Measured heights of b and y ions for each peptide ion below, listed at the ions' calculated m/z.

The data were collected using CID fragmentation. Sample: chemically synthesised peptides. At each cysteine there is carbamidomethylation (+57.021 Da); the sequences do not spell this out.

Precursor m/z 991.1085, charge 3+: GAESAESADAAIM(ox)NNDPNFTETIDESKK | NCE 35
345.140: 2 (b(4))
362.240: 2 (y(3))
416.178: 3 (b(5))
475.245: 2 (y(8)²⁺)
491.282: 4 (y(4))
525.769: 4 (y(9)²⁺)
545.220: 6 (b(6))
599.304: 4 (y(10)²⁺)
606.309: 11 (y(5))
632.252: 8 (b(7))
656.325: 3 (y(11)²⁺)
703.289: 8 (b(8))
704.851: 54 (y(12)²⁺)
719.393: 6 (y(6))
762.365: 16 (y(13)²⁺)
818.316: 11 (b(9))
819.386: 12 (y(14)²⁺)
820.441: 14 (y(7))
876.408: 16 (y(15)²⁺)
889.353: 16 (b(10))
949.484: 28 (y(8))
949.925: 28 (y(16)²⁺)
960.391: 23 (b(11))
1006.467: 30 (y(17)²⁺)
1041.986: 52 (y(18)²⁺)
1050.531: 10 (y(9))
1073.475: 12 (b(12))
1077.505: 24 (y(19)²⁺)
1135.018: 65 (y(20)²⁺)
1170.537: 50 (y(21)²⁺)
1197.600: 5 (y(10))
1214.053: 62 (y(22)²⁺)
1220.510: 13 (b(13))
1278.574: 100 (y(23)²⁺)
1311.643: 7 (y(11))
1314.093: 29 (y(24)²⁺)
1334.553: 3 (b(14))
1357.609: 39 (y(25)²⁺)
1408.695: 15 (y(12))
1422.130: 4 (y(26)²⁺)
1448.596: 4 (b(15))
1457.648: 1 (y(27)²⁺)
1523.722: 2 (y(13))
1563.623: 14 (b(16))
1637.765: 1 (y(14))
1774.719: 1 (b(18))
1898.844: 1 (y(16))
1921.787: 1 (b(19))

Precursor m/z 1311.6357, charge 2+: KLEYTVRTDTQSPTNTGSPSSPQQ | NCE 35
371.229: 1 (b(3))
372.188: 9 (y(3))
459.220: 7 (y(4))
534.292: 1 (b(4))
546.252: 1 (y(5))
635.340: 2 (b(5))
643.305: 78 (y(6))
730.337: 14 (y(7))
734.408: 8 (b(6))
760.391: 1 (b(13)²⁺)
787.358: 12 (y(8))
867.936: 1 (b(15)²⁺)
888.406: 6 (y(9))
890.509: 15 (b(7))
918.460: 2 (b(16)²⁺)
946.971: 3 (b(17)²⁺)
990.487: 3 (b(18)²⁺)
991.557: 8 (b(8))
1002.449: 8 (y(10))
1039.013: 5 (b(19)²⁺)
1044.993: 2 (y(20)²⁺)
1082.529: 9 (b(20)²⁺)
1103.496: 4 (y(11))
1106.584: 100 (b(9))
1126.046: 31 (b(21)²⁺)
1126.525: 31 (y(21)²⁺)
1174.572: 3 (b(22)²⁺)
1200.549: 65 (y(12))
1207.632: 15 (b(10))
1238.601: 78 (b(23)²⁺)
1247.588: 12 (y(23)²⁺)
1287.581: 40 (y(13))
1335.690: 60 (b(11))
1415.640: 4 (y(14))
1422.722: 49 (b(12))
1516.687: 32 (y(15))
1519.775: 4 (b(13))
1620.823: 6 (b(14))
1631.714: 2 (y(16))
1732.762: 2 (y(17))
1734.866: 21 (b(15))
1835.913: 18 (b(16))
1888.863: 11 (y(18))
1892.935: 14 (b(17))
1979.967: 53 (b(18))
1987.932: 5 (y(19))

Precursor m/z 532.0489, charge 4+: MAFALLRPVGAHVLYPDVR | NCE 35
175.119: 3 (y(1))
203.085: 4 (b(2))
243.637: 1 (y(4)²⁺)
274.187: 13 (y(2))
325.169: 1 (y(5)²⁺)
350.153: 3 (b(3))
357.198: 1 (y(9)³⁺)
376.205: 1 (y(10)³⁺)
389.214: 1 (y(3))
402.233: 7 (b(7)²⁺)
409.228: 1 (y(11)³⁺)
421.190: 1 (b(4))
422.238: 2 (b(12)³⁺)
431.245: 1 (y(7)²⁺)
441.579: 2 (y(12)³⁺)
450.760: 1 (b(8)²⁺)
455.260: 3 (b(13)³⁺)
486.267: 6 (y(4))
493.612: 7 (y(13)³⁺)
499.775: 3 (y(8)²⁺)
500.294: 3 (b(9)²⁺)
534.274: 1 (b(5))
535.293: 1 (y(9)²⁺)
547.310: 1 (b(15)³⁺)
563.804: 1 (y(10)²⁺)
564.323: 1 (b(11)²⁺)
569.002: 8 (y(15)³⁺)
592.681: 17 (y(16)³⁺)
613.338: 1 (y(11)²⁺)
618.003: 12 (b(17)³⁺)
632.853: 7 (b(12)²⁺)
641.704: 100 (y(17)³⁺)
647.359: 1 (b(6))
649.330: 4 (y(5))
661.864: 12 (y(12)²⁺)
665.383: 56 (y(18)³⁺)
682.387: 2 (b(13)²⁺)
738.929: 2 (b(14)²⁺)
739.915: 1 (y(13)²⁺)
762.414: 4 (y(6))
796.457: 1 (y(14)²⁺)
803.460: 1 (b(7))
820.461: 7 (b(15)²⁺)
852.999: 1 (y(15)²⁺)
861.483: 4 (y(7))
888.518: 1 (y(16)²⁺)
900.512: 1 (b(8))
926.501: 1 (b(17)²⁺)
998.542: 1 (y(8))
999.581: 1 (b(9))
1225.669: 1 (y(11))

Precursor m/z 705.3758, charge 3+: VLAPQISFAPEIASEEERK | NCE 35
213.160: 3 (b(2))
284.197: 5 (b(3))
303.214: 1 (y(2))
381.250: 1 (b(4))
389.190: 1 (y(6)²⁺)
424.709: 1 (y(7)²⁺)
432.257: 1 (y(3))
481.251: 1 (y(8)²⁺)
509.308: 1 (b(5))
561.299: 1 (y(4))
594.299: 4 (y(10)²⁺)
622.392: 3 (b(6))
690.342: 4 (y(5))
746.868: 16 (y(13)²⁺)
777.374: 1 (y(6))
803.410: 11 (y(14)²⁺)
848.411: 1 (y(7))
856.493: 1 (b(8))
867.439: 5 (y(15)²⁺)
915.965: 100 (y(16)²⁺)
927.530: 1 (b(9))
951.484: 67 (y(17)²⁺)
961.495: 1 (y(8))
984.507: 1 (b(18)²⁺)
1008.026: 4 (y(18)²⁺)
1187.590: 1 (y(10))
1337.746: 1 (b(13))

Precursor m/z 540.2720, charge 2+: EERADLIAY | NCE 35
182.081: 41 (y(1))
253.118: 61 (y(2))
259.092: 1 (b(2))
301.132: 1 (b(5)²⁺)
357.674: 1 (b(6)²⁺)
366.202: 9 (y(3))
411.229: 1 (y(7)²⁺)
414.217: 8 (b(7)²⁺)
415.194: 4 (b(3))
449.735: 65 (b(8)²⁺)
475.751: 1 (y(8)²⁺)
479.286: 2 (y(4))
486.231: 2 (b(4))
594.313: 1 (y(5))
601.258: 3 (b(5))
665.350: 2 (y(6))
714.342: 13 (b(6))
821.452: 1 (y(7))
827.426: 100 (b(7))
898.463: 65 (b(8))
950.494: 1 (y(8))

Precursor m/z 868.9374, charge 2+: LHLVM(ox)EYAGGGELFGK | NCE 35
251.150: 20 (b(2))
351.203: 17 (y(3))
364.234: 52 (b(3))
418.219: 1 (y(9)²⁺)
463.303: 20 (b(4))
464.287: 19 (y(4))
487.244: 1 (b(8)²⁺)
544.266: 1 (b(10)²⁺)
564.272: 1 (y(11)²⁺)
572.776: 2 (b(11)²⁺)
593.329: 6 (y(5))
610.338: 19 (b(5))
637.298: 7 (b(12)²⁺)
637.790: 7 (y(12)²⁺)
650.351: 13 (y(6))
687.324: 2 (y(13)²⁺)
693.840: 6 (b(13)²⁺)
707.372: 22 (y(7))
739.381: 31 (b(6))
743.866: 6 (y(14)²⁺)
764.394: 90 (y(8))
767.374: 8 (b(14)²⁺)
812.395: 70 (y(15)²⁺)
835.431: 60 (y(9))
902.444: 32 (b(7))
973.481: 62 (b(8))
998.494: 49 (y(10))
1030.503: 19 (b(9))
1087.524: 11 (b(10))
1127.537: 48 (y(11))
1144.546: 8 (b(11))
1273.588: 26 (b(12))
1274.572: 100 (y(12))
1373.641: 68 (y(13))
1386.672: 33 (b(13))
1486.725: 97 (y(14))
1533.741: 34 (b(14))
1590.762: 5 (b(15))
1623.784: 1 (y(15))

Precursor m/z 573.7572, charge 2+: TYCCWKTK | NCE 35
248.160: 11 (y(2))
265.118: 13 (b(2))
281.671: 1 (y(4)²⁺)
361.686: 1 (y(5)²⁺)
376.255: 6 (y(3))
425.149: 4 (b(3))
441.702: 62 (y(6)²⁺)
450.181: 1 (b(6)²⁺)
500.704: 3 (b(7)²⁺)
523.233: 35 (y(7)²⁺)
562.335: 23 (y(4))
585.180: 2 (b(4))
722.365: 33 (y(5))
771.259: 7 (b(5))
882.396: 100 (y(6))
899.354: 8 (b(6))
1000.402: 14 (b(7))
1045.459: 2 (y(7))

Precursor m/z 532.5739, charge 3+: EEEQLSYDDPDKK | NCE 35
244.147: 2 (y(4)²⁺)
259.092: 1 (b(2))
275.208: 7 (y(2))
301.661: 2 (y(5)²⁺)
359.174: 5 (y(6)²⁺)
388.135: 1 (b(3))
390.235: 1 (y(3))
440.706: 29 (y(7)²⁺)
484.222: 100 (y(8)²⁺)
487.287: 2 (y(4))
516.194: 1 (b(4))
540.764: 46 (y(9)²⁺)
602.314: 1 (y(5))
604.793: 42 (y(10)²⁺)
629.278: 1 (b(5))
669.315: 44 (y(11)²⁺)
716.310: 1 (b(6))
717.341: 1 (y(6))
725.304: 1 (b(12)²⁺)
733.836: 1 (y(12)²⁺)
879.373: 1 (b(7))
880.405: 1 (y(7))
967.437: 1 (y(8))
994.400: 1 (b(8))
1080.521: 1 (y(9))
1109.427: 1 (b(9))
1321.507: 1 (b(11))

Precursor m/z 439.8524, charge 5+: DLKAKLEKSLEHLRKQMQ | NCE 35
147.076: 25 (y(1))
179.110: 1 (b(3)²⁺)
186.120: 1 (b(5)³⁺)
214.629: 1 (b(4)²⁺)
229.118: 14 (b(2))
268.490: 4 (y(6)³⁺)
278.676: 8 (b(5)²⁺)
309.527: 3 (b(8)³⁺)
314.176: 15 (y(7)³⁺)
335.218: 6 (b(6)²⁺)
338.538: 4 (b(9)³⁺)
357.191: 6 (y(8)³⁺)
357.213: 6 (b(3))
376.233: 12 (b(10)³⁺)
399.740: 5 (b(7)²⁺)
402.231: 30 (y(6)²⁺)
419.247: 23 (b(11)³⁺)
423.896: 47 (y(10)³⁺)
428.250: 17 (b(4))
463.787: 28 (b(8)²⁺)
466.594: 22 (y(11)³⁺)
502.628: 8 (b(13)³⁺)
507.303: 6 (b(9)²⁺)
509.608: 37 (y(12)³⁺)
534.270: 8 (y(4))
535.282: 43 (y(8)²⁺)
547.303: 100 (y(13)³⁺)
554.661: 8 (b(14)³⁺)
556.345: 19 (b(5))
563.845: 12 (b(10)²⁺)
590.001: 4 (y(14)³⁺)
591.824: 33 (y(9)²⁺)
597.360: 7 (b(15)³⁺)
613.680: 14 (y(15)³⁺)
628.366: 8 (b(11)²⁺)
635.340: 54 (y(10)²⁺)
656.379: 18 (y(16)³⁺)
669.429: 2 (b(6))
690.372: 6 (y(5))
694.073: 1 (y(17)³⁺)
696.896: 2 (b(12)²⁺)
699.388: 13 (y(11)²⁺)
753.438: 1 (b(13)²⁺)
763.909: 4 (y(12)²⁺)
798.472: 3 (b(7))
803.456: 1 (y(6))
820.451: 3 (y(13)²⁺)
831.489: 1 (b(14)²⁺)
884.499: 1 (y(14)²⁺)
895.536: 1 (b(15)²⁺)
926.567: 1 (b(8))
940.515: 1 (y(7))
959.565: 1 (b(16)²⁺)
1069.557: 1 (y(8))
1182.641: 1 (y(9))
1269.673: 1 (y(10))

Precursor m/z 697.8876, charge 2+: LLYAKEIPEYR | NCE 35
227.175: 7 (b(2))
295.189: 1 (b(5)²⁺)
338.182: 54 (y(2))
339.184: 4 (y(5)²⁺)
390.239: 18 (b(3))
403.706: 1 (y(6)²⁺)
416.252: 1 (b(7)²⁺)
461.276: 15 (b(4))
467.753: 10 (y(7)²⁺)
503.272: 7 (y(8)²⁺)
529.300: 1 (b(9)²⁺)
564.278: 77 (y(4))
584.803: 84 (y(9)²⁺)
589.371: 8 (b(5))
641.346: 20 (y(10)²⁺)
677.362: 46 (y(5))
718.413: 25 (b(6))
806.404: 100 (y(6))
831.497: 50 (b(7))
928.550: 2 (b(8))
934.499: 48 (y(7))
1005.536: 32 (y(8))
1057.593: 44 (b(9))
1168.600: 17 (y(9))
1220.656: 4 (b(10))
1281.684: 1 (y(10))

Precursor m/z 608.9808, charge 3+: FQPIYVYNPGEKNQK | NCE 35
259.158: 3 (y(4)²⁺)
276.134: 13 (b(2))
373.187: 1 (b(3))
389.214: 1 (y(3))
400.717: 1 (y(7)²⁺)
457.738: 1 (y(8)²⁺)
486.271: 1 (b(4))
517.309: 14 (y(4))
539.270: 1 (y(9)²⁺)
588.804: 1 (y(10)²⁺)
646.352: 1 (y(5))
649.334: 1 (b(5))
670.336: 4 (y(11)²⁺)
703.373: 1 (y(6))
726.878: 1 (y(12)²⁺)
748.403: 1 (b(6))
775.404: 100 (y(13)²⁺)
775.886: 97 (b(13)²⁺)
800.426: 1 (y(7))
839.915: 1 (b(14)²⁺)
911.466: 1 (b(7))
914.469: 1 (y(8))
1025.509: 1 (b(8))
1077.532: 1 (y(9))
1176.601: 1 (y(10))
1308.626: 1 (b(11))
1339.664: 1 (y(11))